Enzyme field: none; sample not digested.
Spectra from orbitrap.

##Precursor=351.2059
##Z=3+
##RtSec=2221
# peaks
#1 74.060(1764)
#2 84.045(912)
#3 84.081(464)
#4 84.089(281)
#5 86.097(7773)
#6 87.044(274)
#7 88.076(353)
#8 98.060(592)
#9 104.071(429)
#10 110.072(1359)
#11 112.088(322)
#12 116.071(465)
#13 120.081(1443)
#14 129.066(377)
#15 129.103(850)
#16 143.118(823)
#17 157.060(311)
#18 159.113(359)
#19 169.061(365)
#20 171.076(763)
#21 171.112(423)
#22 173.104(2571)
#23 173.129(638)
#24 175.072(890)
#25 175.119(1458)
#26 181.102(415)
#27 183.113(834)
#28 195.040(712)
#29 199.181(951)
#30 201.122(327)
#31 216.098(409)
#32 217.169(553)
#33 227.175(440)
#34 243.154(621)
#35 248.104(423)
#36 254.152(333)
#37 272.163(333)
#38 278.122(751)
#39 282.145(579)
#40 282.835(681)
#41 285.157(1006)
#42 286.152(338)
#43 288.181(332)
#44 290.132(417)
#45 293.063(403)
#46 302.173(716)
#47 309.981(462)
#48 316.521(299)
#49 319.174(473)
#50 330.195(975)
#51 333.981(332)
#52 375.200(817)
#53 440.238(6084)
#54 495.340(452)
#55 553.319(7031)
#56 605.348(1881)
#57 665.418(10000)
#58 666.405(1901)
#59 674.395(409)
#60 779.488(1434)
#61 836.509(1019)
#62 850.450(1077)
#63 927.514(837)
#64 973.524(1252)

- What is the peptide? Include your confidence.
  1. NTGLILHQR, probability 99%

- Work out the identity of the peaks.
  imm T	74.060
imm Q-NH3	84.045
imm L/I	86.097
imm H	110.072
imm R-NH3	112.088
y1	175.119
b2	216.098
internal TGL-H2O	254.152
internal TGL	272.163
y2-NH3	286.152
y3	440.238
y4	553.319
y5	666.405
y6	779.488
y7	836.509

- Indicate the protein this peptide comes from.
  Zinc finger protein with KRAB and SCAN domains 8 (ZKSCAN8, Q15776), residues 390 to 398.

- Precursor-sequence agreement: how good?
  Error +2.3 ppm vs. calculated m/z 351.2051.